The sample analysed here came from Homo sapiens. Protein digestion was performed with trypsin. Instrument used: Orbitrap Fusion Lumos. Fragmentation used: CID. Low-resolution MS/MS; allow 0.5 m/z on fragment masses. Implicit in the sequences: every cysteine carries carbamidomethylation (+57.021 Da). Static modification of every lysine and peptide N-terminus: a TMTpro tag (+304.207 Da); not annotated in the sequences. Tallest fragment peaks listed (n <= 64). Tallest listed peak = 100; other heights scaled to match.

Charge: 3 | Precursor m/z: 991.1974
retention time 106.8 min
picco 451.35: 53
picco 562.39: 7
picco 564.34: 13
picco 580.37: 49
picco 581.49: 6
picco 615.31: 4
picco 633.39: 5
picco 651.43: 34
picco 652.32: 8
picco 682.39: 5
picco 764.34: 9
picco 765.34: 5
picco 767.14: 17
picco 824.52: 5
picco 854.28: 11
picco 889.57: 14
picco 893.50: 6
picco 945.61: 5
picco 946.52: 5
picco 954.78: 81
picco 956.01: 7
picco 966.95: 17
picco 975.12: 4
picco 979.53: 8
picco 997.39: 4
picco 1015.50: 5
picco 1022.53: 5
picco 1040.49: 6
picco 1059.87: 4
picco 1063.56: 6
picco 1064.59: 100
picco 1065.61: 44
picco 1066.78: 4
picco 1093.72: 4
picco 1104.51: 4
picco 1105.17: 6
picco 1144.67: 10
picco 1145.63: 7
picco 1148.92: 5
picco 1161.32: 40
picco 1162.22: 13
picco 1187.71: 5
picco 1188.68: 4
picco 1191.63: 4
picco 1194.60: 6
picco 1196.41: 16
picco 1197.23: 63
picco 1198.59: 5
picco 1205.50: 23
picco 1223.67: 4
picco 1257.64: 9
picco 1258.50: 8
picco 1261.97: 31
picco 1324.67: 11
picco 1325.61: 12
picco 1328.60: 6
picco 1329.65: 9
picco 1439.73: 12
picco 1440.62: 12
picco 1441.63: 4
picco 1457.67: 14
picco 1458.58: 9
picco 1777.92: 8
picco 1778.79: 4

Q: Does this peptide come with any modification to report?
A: The answer is no.

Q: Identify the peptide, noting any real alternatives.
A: TYLGDPIPYDPQITAEELAEK (confidence 99%)

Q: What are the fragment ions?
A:
* 451.35 = y1
* 562.39 = y2-H2O
* 580.37 = y2
* 581.49 = y2 M+1
* 633.39 = y3-H2O
* 651.43 = y3
* 652.32 = y3 M+1
* 682.39 = b3
* 764.34 = y4
* 765.34 = y4 M+1
* 767.14 = y11++
* 889.57 = b13++
* 893.50 = y5
* 945.61 = y14-H2O++
* 954.78 = y14++
* 966.95 = b15-H2O++ or b15-NH3++
* 1022.53 = y6
* 1064.59 = b7
* 1065.61 = b7 M+1
* 1093.72 = y7
* 1104.51 = b17++
* 1161.32 = b18++
* 1187.71 = b19-H2O++
* 1194.60 = y8
* 1196.41 = b19++
* 1324.67 = b9
* 1439.73 = b10
* 1440.62 = b10 M+1
* 1777.92 = b13
* 1778.79 = b13 M+1

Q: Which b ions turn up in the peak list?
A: b3, b7, b9, b10, b13, b17, b18 and b19.